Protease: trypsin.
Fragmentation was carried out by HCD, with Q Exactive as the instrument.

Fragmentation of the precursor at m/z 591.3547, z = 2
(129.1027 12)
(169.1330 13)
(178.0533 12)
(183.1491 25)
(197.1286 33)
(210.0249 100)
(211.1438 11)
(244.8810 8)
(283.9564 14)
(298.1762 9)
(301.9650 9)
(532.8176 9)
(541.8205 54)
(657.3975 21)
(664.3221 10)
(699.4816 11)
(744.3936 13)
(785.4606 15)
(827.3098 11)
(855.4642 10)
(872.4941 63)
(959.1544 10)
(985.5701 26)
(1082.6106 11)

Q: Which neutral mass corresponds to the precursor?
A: Mass (neutral) 1180.695 Da, computed as (m/z − 1.00728) × 2.

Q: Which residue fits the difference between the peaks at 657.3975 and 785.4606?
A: The observed gap, 128.0631, agrees with the residue mass of glutamine (Q), 128.0586.

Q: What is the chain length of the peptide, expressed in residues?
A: The peptide has 11 residues.

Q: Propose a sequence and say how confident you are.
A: VPISQTGPVRK
Probability correct: 0.99

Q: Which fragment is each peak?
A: 872.4941 (y8); 541.8205 (y10++); 197.1286 (b2); 985.5701 (y9); 183.1491 (internal PI-CO); 657.3975 (y6); 785.4606 (y7); 169.1330 (a2); 129.1027 (y1-H2O); 211.1438 (internal PI); 1082.6106 (y10); 855.4642 (y8-NH3); 532.8176 (y10-H2O++); 298.1762 (internal PIS)

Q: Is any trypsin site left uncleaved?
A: Cleavage did not occur after R10; the total is 1.

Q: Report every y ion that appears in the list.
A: y6, y7, y8, y9 and y10.

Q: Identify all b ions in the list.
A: b2.

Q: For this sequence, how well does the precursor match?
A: We calculate m/z 591.3537, so the error is +1.7 ppm.